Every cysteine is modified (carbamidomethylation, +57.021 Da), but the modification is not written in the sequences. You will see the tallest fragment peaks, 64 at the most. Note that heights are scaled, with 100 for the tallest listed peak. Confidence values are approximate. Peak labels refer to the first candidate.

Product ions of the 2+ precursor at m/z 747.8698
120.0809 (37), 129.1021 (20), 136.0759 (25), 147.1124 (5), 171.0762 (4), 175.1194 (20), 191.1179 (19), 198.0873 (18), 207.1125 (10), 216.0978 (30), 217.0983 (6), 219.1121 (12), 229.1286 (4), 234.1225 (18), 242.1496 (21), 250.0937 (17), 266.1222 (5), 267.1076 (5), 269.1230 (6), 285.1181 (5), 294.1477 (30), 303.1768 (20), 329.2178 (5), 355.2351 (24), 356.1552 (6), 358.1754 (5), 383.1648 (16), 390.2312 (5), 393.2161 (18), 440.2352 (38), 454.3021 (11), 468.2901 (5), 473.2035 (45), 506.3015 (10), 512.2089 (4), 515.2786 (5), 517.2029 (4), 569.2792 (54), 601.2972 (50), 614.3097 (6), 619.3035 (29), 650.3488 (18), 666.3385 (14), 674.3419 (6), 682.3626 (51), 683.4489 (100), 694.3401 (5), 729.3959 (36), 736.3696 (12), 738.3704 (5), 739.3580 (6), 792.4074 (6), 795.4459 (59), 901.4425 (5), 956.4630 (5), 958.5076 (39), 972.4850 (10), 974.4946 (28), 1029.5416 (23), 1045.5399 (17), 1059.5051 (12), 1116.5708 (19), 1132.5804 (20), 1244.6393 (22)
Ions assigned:
- 175.1194: y1
- 303.1768: y2
- 440.2352: y3
- 569.2792: y4
- 682.3626: y5
- 795.4459: y6
- 958.5076: y7
- 1045.5399: y8
- 1132.5804: y9
- 674.3419: y11++
- 217.0983: b2-H2O
- 207.1125: a2
- 739.3580: precursor-NH3++
- 120.0809: imm(F)
- 136.0759: imm(Y)
Candidate: FSQSSYLIQ[+0.9840]HQR (prob. 0.99)
PTMs: deamidation on Q9 | Calculated monoisotopic mass: 1493.7263 Da | Precursor mass error: -0.8 ppm | Intensity explained: 34% | Source protein: Endothelial zinc finger protein induced by tumor necrosis factor alpha (ZNF71, Q9NQZ8) | Location: 335-346 | Neutral mass: 1493.725 Da | Order not fixed by the main ion series: S2-Q3

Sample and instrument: The biological material was derived from Homo sapiens. These are HCD spectra.